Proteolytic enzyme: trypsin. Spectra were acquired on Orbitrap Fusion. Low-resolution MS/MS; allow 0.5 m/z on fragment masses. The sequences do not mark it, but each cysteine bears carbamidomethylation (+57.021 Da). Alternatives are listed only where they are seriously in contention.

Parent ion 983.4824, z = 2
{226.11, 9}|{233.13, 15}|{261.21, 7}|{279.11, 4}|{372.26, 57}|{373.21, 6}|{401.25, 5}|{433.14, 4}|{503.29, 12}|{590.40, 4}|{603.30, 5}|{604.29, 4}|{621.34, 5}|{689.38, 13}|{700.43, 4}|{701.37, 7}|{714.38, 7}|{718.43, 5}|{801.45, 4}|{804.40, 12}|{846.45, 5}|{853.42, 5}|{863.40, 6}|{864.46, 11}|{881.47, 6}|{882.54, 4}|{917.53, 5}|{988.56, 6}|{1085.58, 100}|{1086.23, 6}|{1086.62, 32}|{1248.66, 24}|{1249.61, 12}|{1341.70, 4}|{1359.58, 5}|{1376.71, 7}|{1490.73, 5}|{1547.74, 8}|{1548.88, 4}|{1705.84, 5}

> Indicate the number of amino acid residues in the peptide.
A total of 17 residues.

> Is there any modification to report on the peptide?
No modifications to list.

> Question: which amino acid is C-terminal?
That is lysine (K).

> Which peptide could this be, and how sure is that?
FIGTGNQYPAIDWMPQK [confident]

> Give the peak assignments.
233.13 [a2+] | 261.21 [b2+] | 372.26 [y3+] | 373.21 [y3+ isotope] | 401.25 [b4-H2O+] | 503.29 [y4+] | 590.40 [b6+] | 689.38 [y5+] | 700.43 [b7-H2O+] | 701.37 [b7-NH3+] | 718.43 [b7+] | 804.40 [y6+] | 863.40 [b8-H2O+] | 864.46 [b8-NH3+] | 881.47 [b8+] | 882.54 [b8+ isotope] | 917.53 [y7+] | 988.56 [y8+] | 1085.58 [y9+] | 1248.66 [y10+] | 1249.61 [y10+ isotope] | 1359.58 [y11-NH3+] | 1376.71 [y11+] | 1490.73 [y12+] | 1547.74 [y13+] | 1548.88 [y13+ isotope] | 1705.84 [y15+]

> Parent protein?
Uncharacterized protein (Nmar_1495, A9A4T7), residues 308 to 324.

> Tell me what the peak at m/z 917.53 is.
For m/z 917.53, the assignment is y7+: the last 7 residues (IDWMPQK), charge 1+.

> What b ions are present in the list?
b2, b6, b7 and b8.